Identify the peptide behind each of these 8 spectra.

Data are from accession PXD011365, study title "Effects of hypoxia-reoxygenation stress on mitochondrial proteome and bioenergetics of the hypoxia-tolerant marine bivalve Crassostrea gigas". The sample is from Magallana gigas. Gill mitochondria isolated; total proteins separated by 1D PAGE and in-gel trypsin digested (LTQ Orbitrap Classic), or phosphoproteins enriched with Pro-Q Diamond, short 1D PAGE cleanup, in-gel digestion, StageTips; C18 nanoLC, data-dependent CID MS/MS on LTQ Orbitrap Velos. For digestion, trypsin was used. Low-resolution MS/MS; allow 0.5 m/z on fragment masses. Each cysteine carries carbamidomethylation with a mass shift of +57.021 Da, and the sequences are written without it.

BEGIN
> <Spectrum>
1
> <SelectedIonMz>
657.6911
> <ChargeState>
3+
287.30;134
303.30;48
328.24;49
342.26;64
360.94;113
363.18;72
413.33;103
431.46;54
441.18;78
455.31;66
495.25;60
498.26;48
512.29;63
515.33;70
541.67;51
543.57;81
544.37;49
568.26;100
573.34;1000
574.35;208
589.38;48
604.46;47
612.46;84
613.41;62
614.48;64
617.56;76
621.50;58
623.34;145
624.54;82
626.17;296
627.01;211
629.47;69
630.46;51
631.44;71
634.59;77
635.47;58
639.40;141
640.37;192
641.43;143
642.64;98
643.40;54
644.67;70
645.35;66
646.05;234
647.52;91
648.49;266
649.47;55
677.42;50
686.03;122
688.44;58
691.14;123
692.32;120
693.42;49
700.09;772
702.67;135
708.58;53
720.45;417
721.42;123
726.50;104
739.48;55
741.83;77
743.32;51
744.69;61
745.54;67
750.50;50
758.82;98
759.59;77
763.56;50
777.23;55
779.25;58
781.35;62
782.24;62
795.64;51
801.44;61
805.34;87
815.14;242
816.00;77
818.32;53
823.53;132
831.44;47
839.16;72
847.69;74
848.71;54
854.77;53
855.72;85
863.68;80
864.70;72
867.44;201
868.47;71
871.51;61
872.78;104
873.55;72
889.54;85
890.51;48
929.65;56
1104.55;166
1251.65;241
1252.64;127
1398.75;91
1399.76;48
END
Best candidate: LLVELGTYSQFFPITSR
How sure: high
Runners-up: nothing close
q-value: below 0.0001
Peak labels:
287.30 y5^2
360.94 y6^2
363.18 y3
455.31 b4
498.26 y8^2
568.26 b5
573.34 y5
574.35 y5 iso1
623.34 y10^2
700.09 b12^2
702.67 y12^2
720.45 y6
721.42 y6 iso1
726.50 b7
758.82 y13^2
805.34 b14^2
823.53 y14^2
855.72 b15^2
867.44 y7
868.47 y7 iso1
871.51 b8-H2O
872.78 y15^2
889.54 b8
890.51 b8 iso1
929.65 y16^2
1104.55 b10
1251.65 b11
1252.64 b11 iso1
1398.75 b12
1399.76 b12 iso1

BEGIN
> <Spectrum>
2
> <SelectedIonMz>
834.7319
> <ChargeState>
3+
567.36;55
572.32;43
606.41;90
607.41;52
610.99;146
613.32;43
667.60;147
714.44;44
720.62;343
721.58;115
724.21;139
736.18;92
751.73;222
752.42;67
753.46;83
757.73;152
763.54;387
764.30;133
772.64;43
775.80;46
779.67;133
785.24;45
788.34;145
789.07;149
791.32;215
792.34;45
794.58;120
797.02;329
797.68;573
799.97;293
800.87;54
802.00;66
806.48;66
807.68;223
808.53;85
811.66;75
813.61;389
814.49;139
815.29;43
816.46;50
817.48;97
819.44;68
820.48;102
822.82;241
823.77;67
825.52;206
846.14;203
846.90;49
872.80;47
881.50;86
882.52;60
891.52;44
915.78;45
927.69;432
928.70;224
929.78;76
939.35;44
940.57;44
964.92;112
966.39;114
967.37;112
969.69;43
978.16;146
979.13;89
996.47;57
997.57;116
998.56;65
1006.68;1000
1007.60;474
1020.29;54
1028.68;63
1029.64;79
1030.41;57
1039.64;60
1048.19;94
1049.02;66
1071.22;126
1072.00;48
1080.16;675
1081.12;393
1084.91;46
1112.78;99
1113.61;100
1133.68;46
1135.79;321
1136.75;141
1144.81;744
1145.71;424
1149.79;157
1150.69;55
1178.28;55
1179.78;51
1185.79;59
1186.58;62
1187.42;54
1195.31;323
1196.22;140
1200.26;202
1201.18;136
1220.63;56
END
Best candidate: ITEM[+15.9949]GTYDELLSHDGAFAQFLK
How sure: high
Runners-up: nothing close
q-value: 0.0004
Peak labels:
606.41 y5
610.99 y11^2
667.60 y12^2
720.62 y19^3
724.21 y13^2
753.46 y6
763.54 y20^3
788.34 y14^2
797.02 y21^3
846.14 y15^2
881.50 y8
882.52 y8 iso1
927.69 y16^2
978.16 y17^2
996.47 y9
1006.68 y18^2
1080.16 y19^2
1133.68 y10
1144.81 y20^2
1195.31 y21^2
1220.63 y11

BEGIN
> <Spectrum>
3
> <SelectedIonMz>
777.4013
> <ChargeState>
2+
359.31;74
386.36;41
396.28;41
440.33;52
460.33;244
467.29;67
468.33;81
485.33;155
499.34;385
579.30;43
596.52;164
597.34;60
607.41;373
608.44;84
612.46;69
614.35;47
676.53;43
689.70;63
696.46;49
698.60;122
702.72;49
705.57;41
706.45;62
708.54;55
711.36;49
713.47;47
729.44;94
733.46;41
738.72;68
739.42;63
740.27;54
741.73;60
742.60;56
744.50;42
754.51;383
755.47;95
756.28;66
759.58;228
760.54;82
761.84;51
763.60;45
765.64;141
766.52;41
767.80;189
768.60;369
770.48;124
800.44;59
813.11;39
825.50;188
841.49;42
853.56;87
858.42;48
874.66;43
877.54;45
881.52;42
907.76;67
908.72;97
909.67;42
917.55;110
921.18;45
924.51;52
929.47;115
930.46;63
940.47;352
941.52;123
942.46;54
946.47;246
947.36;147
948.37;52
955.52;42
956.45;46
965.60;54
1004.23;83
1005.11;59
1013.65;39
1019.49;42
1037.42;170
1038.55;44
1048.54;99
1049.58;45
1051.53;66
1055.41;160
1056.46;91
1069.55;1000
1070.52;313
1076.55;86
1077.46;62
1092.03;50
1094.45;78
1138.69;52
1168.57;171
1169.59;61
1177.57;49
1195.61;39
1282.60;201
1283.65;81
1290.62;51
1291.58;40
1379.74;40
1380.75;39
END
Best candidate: ASINVEDAFFTLAR
How sure: high
Runners-up: nothing close
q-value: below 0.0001
Peak labels:
359.31 y3
386.36 b4
460.33 y4
467.29 b5-H2O
468.33 b5-NH3
485.33 b5
607.41 y5
608.44 y5 iso1
614.35 b6
698.60 y12^2
711.36 b7-H2O
729.44 b7
754.51 y6
755.47 y6 iso1
768.60 parent-H2O^2
800.44 b8
825.50 y7
929.47 b9-H2O
940.47 y8
941.52 y8 iso1
1051.53 y9-H2O
1069.55 y9
1070.52 y9 iso1
1076.55 b10-H2O
1094.45 b10
1168.57 y10
1169.59 y10 iso1
1177.57 b11-H2O
1195.61 b11
1282.60 y11
1283.65 y11 iso1
1290.62 b12-H2O
1379.74 b13
1380.75 b13 iso1

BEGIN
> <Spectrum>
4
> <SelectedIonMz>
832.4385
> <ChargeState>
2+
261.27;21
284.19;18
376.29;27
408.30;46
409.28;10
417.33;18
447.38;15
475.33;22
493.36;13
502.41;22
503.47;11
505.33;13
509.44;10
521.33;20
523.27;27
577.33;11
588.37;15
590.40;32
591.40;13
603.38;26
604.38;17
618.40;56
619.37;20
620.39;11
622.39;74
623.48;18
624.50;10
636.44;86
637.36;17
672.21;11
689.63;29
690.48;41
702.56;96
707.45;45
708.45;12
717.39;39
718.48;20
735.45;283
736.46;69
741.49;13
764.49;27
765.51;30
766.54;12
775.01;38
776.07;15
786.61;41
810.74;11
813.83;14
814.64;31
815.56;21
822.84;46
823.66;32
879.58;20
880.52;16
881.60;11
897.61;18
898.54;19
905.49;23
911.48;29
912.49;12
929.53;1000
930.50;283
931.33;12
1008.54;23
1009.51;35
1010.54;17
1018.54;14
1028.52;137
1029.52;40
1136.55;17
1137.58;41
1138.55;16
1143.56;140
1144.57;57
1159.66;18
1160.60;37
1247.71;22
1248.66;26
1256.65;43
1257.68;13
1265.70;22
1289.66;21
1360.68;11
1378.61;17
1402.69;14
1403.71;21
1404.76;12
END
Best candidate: IFFLDVPNDSVIER
How sure: high
Runners-up: nothing close
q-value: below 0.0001
Peak labels:
261.27 b2
408.30 b3
409.28 b3 iso1
521.33 b4
603.38 y5
618.40 b5-H2O
619.37 b5-H2O iso1
636.44 b5
637.36 b5 iso1
702.56 y12^2
707.45 a6
717.39 b6-H2O
735.45 b6
736.46 b6 iso1
911.48 y8-H2O
929.53 y8
930.50 y8 iso1
1028.52 y9
1029.52 y9 iso1
1143.56 y10
1144.57 y10 iso1
1247.71 b11
1256.65 y11
1257.68 y11 iso1
1403.71 y12
1404.76 y12 iso1

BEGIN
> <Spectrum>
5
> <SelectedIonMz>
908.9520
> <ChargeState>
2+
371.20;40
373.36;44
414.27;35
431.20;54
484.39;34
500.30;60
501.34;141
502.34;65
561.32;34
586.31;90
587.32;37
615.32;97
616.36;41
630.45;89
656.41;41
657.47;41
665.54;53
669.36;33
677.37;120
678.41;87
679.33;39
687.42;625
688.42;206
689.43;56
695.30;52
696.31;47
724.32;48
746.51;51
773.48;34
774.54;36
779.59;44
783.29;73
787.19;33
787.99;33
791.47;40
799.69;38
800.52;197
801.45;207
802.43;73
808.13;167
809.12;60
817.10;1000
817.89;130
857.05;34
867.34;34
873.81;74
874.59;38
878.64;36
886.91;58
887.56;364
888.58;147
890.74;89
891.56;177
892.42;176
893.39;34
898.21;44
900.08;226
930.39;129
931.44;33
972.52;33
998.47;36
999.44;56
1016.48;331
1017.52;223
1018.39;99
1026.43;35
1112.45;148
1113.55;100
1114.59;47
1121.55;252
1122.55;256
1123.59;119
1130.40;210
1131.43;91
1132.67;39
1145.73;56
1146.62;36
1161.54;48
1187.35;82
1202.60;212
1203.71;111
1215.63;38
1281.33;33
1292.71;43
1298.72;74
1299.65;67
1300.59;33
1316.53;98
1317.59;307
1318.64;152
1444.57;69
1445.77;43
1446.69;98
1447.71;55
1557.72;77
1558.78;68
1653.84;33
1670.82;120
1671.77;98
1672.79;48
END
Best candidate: AIWEDGEESLGEQILK
How sure: high
Runners-up: nothing close
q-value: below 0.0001
Peak labels:
371.20 b3
373.36 y3
484.39 y4-NH3
500.30 b4
501.34 y4
615.32 b5
616.36 b5 iso1
630.45 y5
669.36 y6-H2O
687.42 y6
688.42 y6 iso1
783.29 b7-H2O
800.52 y7
801.45 b7
802.43 b7 iso1
808.13 y14-H2O^2
817.10 y14^2
887.56 y8
888.58 y8 iso1
900.08 parent-H2O^2
930.39 b8
931.44 b8 iso1
998.47 y9-H2O
999.44 b9-H2O
1016.48 y9
1112.45 b10-H2O
1113.55 b10-H2O iso1
1130.40 b10
1131.43 b10 iso1
1145.73 y10
1146.62 y10 iso1
1202.60 y11
1203.71 y11 iso1
1316.53 b12
1317.59 y12
1318.64 y12 iso1
1444.57 b13
1445.77 b13 iso1
1446.69 y13
1447.71 y13 iso1
1557.72 b14
1558.78 b14 iso1
1653.84 b15-NH3
1670.82 b15
1671.77 b15 iso1

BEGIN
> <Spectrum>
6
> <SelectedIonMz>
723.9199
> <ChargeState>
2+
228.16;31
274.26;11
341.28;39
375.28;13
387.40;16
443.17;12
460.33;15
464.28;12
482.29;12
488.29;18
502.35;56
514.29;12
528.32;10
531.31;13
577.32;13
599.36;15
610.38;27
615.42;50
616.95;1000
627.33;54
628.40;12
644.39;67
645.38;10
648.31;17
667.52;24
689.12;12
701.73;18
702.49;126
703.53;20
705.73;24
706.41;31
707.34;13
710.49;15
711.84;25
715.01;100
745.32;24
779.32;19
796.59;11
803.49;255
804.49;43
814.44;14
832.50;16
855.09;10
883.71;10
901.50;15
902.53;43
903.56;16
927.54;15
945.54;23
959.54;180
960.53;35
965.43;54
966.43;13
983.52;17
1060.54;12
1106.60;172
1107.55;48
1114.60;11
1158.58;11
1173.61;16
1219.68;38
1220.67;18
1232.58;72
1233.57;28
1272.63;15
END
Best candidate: INIFGVTSLDIVR
How sure: high
Runners-up: nothing close
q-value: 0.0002
Peak labels:
228.16 b2
341.28 b3
502.35 y4
610.38 y11^2
615.42 y5
627.33 b6-NH3
628.40 b6-NH3 iso1
644.39 b6
645.38 b6 iso1
667.52 y12^2
702.49 y6
703.53 y6 iso1
715.01 parent-H2O^2
745.32 b7
803.49 y7
902.53 y8
903.56 y8 iso1
945.54 b9
959.54 y9
960.53 y9 iso1
1106.60 y10
1107.55 y10 iso1
1219.68 y11
1220.67 y11 iso1

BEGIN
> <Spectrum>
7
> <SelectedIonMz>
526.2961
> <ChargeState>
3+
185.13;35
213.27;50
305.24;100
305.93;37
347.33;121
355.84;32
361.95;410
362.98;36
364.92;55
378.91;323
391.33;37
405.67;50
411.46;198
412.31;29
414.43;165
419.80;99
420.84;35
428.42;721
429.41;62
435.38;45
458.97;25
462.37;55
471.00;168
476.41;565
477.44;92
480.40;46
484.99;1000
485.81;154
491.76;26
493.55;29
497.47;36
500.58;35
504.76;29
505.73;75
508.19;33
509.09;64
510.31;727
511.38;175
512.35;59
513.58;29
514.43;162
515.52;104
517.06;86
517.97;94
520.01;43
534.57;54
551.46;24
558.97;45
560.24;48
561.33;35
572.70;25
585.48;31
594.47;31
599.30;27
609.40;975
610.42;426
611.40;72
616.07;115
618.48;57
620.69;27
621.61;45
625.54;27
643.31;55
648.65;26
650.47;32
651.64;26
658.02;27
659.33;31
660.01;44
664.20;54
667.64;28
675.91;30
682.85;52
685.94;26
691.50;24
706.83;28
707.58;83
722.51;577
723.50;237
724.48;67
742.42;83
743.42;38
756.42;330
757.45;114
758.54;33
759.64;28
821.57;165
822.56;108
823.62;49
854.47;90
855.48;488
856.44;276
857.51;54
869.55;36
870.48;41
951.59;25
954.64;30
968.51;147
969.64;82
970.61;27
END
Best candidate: IVHNYEVLVYSIK
How sure: high
Runners-up: nothing close
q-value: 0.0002
Peak labels:
213.27 b2
305.24 y5^2 or b5-H2O^2
347.33 y3
361.95 y6^2
378.91 b6^2
411.46 y7^2
428.42 b7^2
484.99 b8^2
510.31 y4
511.38 y4 iso1
609.40 y5
610.42 y5 iso1
616.07 b10^2
722.51 y6
723.50 y6 iso1
756.42 b6
757.45 b6 iso1
821.57 y7
822.56 y7 iso1
855.48 b7
856.44 b7 iso1
968.51 b8
969.64 b8 iso1

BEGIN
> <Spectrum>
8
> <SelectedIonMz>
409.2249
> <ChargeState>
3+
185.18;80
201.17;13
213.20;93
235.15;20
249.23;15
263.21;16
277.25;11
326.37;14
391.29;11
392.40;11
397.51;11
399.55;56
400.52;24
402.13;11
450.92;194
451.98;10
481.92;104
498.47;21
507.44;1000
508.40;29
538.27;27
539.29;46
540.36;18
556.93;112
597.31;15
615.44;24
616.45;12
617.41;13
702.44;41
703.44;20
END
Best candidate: IVLPENFHEK
How sure: high
Runners-up: nothing close
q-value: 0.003
Peak labels:
185.18 a2
213.20 b2
450.92 y7^2
498.47 y8-H2O^2
507.44 y8^2
556.93 y9^2